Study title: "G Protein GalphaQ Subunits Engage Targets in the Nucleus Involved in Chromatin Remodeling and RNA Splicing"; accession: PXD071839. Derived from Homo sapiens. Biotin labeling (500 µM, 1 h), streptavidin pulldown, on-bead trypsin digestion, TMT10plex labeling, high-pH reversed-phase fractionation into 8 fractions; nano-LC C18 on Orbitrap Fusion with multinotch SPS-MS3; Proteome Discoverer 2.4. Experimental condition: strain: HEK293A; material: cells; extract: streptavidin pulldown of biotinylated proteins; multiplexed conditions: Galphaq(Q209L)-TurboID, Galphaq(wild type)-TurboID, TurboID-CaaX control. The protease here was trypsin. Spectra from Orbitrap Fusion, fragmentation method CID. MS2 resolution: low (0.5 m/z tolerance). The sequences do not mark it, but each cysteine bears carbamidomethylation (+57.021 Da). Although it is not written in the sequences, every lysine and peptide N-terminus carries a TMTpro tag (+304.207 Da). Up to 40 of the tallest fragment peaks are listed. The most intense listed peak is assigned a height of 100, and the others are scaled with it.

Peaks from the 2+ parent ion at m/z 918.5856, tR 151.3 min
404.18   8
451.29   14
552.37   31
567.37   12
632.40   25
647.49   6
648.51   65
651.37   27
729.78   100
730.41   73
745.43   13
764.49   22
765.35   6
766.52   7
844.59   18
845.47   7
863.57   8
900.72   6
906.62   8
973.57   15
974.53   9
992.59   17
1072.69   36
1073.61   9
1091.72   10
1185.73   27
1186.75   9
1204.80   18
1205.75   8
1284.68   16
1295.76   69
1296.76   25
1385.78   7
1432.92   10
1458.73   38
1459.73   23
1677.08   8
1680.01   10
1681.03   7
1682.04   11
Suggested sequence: VLDLVEVLVTK 99%
PTMs: only the fixed ones | Molecular formula: C73[13C]14H152N14[15N]4O23 | Mass error: -3.4 ppm | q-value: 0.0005 | Protein match: Myb-binding protein 1A (MYBBP1A, Q9BQG0) | Position in protein: 828-838 | Species: Homo sapiens | Precursor neutral mass: 1835.157 Da
Ions assigned: y1 +K at 451.29, y2 +T at 552.37, y3 +V at 651.37, y4 +L at 764.49, y5 +V at 863.57, y6 +E at 992.59, y7 +V at 1091.72, y8 +L at 1204.80, y10 +LD at 1432.92, b1 +V at 404.18, b3 +LD at 632.40, b4 +L at 745.43, b5 +V at 844.59, b6 +E at 973.57, b7 +V at 1072.69, b8 +L at 1185.73, b9 +V at 1284.68, b10 +T at 1385.78, y4+i at 765.35, b6+i at 974.53, b7+i at 1073.61, y8+i at 1205.75